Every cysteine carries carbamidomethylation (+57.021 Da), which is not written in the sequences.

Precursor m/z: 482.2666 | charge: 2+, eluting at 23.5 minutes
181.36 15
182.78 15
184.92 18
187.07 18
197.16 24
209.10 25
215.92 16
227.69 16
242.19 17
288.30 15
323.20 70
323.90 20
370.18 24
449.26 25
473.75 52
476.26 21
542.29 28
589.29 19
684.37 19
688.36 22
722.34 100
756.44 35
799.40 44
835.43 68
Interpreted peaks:
- 722.34: y6
- 835.43: y7
- 242.19: b2
- 542.29: b5
- 799.40: b7-H2O
- 473.75: parent-NH3++
- 187.07: internal AD
Rank 1: KLNADFQK
Estimated confidence: 90%
Could also be: none found
PTMs: none
Chemical formula: C43H70N12O13
Error: +0.1 ppm
Backbone bonds with an ion: 3 of 7
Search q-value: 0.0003
Source protein: Fatty acid synthase subunit beta (CTHT_0037750, G0S867)
Protein's organism: Chaetomium thermophilum
Precursor neutral mass: 962.519 Da
Order taken from the database: N3-D5, F6-K8

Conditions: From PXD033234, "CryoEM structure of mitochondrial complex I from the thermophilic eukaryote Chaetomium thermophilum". Source species: Thermochaetoides thermophila. Experimental condition: material: purified mitochondrial complex I. The protein sample was treated with trypsin for digestion. Fragment spectra were generated by HCD and measured on Orbitrap Fusion Lumos.